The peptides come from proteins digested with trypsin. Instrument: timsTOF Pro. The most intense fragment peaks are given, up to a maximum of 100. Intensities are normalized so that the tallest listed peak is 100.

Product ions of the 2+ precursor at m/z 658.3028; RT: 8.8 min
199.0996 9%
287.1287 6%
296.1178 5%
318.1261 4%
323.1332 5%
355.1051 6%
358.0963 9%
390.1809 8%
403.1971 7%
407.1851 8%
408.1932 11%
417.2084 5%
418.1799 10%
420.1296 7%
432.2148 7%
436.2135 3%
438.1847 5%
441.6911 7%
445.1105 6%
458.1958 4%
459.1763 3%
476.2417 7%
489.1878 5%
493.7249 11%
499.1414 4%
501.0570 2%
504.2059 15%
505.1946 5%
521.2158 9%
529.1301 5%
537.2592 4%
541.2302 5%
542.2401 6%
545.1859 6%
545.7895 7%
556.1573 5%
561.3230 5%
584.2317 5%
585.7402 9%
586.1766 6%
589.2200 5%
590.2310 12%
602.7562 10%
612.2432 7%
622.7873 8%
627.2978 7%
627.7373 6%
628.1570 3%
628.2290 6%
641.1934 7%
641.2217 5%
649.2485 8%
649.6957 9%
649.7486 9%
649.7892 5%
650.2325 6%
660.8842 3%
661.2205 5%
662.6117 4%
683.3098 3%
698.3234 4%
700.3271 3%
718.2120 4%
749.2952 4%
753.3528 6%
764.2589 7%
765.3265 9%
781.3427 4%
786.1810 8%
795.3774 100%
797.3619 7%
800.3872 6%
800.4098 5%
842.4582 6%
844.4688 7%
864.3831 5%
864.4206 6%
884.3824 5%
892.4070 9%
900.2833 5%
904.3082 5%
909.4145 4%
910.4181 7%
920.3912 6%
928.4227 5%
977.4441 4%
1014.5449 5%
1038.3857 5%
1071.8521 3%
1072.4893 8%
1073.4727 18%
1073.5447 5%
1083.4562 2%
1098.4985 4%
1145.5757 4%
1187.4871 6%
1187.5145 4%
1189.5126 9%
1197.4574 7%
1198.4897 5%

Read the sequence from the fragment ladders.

Taking the precursor at m/z 658.3028 with its charge of 2+, we get a neutral mass of 1314.591 Da.

The y ladder begins at 19.018 (water plus a proton) and is read from the C-terminus:
y(n) 698.3234: +679.3056 = residues not identified by this step
y(n) 795.3774: +97.0540 = P
y(n) 909.4145: +114.0371 = N
y(n) 1072.4893: +163.0748 = Y
y(n) 1187.5145: +115.0252 = D
From the end of the y ladder to the whole peptide (MH+): 128.08 = K

b ions, from the N-terminus, starting at a proton (1.007):
b(n) 407.1851: +406.1778 = residues not identified by this step
b(n) 781.3427: +374.1576 = residues not identified by this step
Subtract the last b ion from the whole peptide (MH+, less water): 516.25 = residues not identified by this step

Joining the ladders at b 781.3427 and y 698.3234: 163.06 = Y

That gives KDYNPY[516.25 Da]; these steps do not settle the rest.

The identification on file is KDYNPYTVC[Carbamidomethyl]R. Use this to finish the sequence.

516.25 = TVC[Carbamidomethyl]R (calculated 516.248)
Its calculated mass is 1314.603 Da, and the precursor gives 1314.591.

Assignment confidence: 99%
Explained peaks: 795.3774: y(6), 504.2059: b(4)-NH3, 585.7402: y(9)-NH3(2+), 892.4070: y(7)-NH3, 1072.4893: y(8), 407.1851: b(3), 441.6911: b(7)(2+), 753.3528: a(6), 649.7892: prec-NH3(2+), 864.3831: b(7)-H2O, 1187.5145: y(9), 318.1261: y(2)-NH3, 698.3234: y(5), 909.4145: y(7), 781.3427: b(6)